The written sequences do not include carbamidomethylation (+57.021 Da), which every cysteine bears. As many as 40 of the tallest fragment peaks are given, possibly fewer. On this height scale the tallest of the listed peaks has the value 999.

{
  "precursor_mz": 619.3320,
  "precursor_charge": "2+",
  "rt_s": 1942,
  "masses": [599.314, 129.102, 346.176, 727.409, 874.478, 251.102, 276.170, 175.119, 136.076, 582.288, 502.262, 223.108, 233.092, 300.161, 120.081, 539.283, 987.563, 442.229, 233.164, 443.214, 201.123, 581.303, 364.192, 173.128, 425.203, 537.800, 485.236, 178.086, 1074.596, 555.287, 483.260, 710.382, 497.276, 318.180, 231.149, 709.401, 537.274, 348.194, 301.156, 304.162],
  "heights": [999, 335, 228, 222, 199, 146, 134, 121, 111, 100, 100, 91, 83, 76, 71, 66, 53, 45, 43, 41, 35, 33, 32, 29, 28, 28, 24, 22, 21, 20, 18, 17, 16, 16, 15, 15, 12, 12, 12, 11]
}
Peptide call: YSLFKPPTER
Conf.: near certain
Next best: none
PTMs: none | Matched intensity: 81% | Precursor neutral mass: 1236.649 Da | Residues whose order the peaks leave open: P7-T8
Fragment assignments:
* 175.119 = y1+
* 304.162 = y2+
* 502.262 = y4+
* 599.314 = y5+
* 300.161 = y5++
* 727.409 = y6+
* 874.478 = y7+
* 987.563 = y8+
* 1074.596 = y9+
* 537.800 = y9++
* 251.102 = b2+
* 485.236 = y4-NH3+
* 581.303 = y5-H2O+
* 582.288 = y5-NH3+
* 709.401 = y6-H2O+
* 710.382 = y6-NH3+
* 233.092 = b2-H2O+
* 346.176 = b3-H2O+
* 223.108 = a2+
* 173.128 = internal-SL-CO
* 201.123 = internal-SL
* 276.170 = internal-FK
* 348.194 = internal-SLF
* 425.203 = internal-PPTE
* 120.081 = Imm-F
* 136.076 = Imm-Y

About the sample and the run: Sample details: run type: standard. Dissociation method: HCD. Sample: chemically synthesised peptides.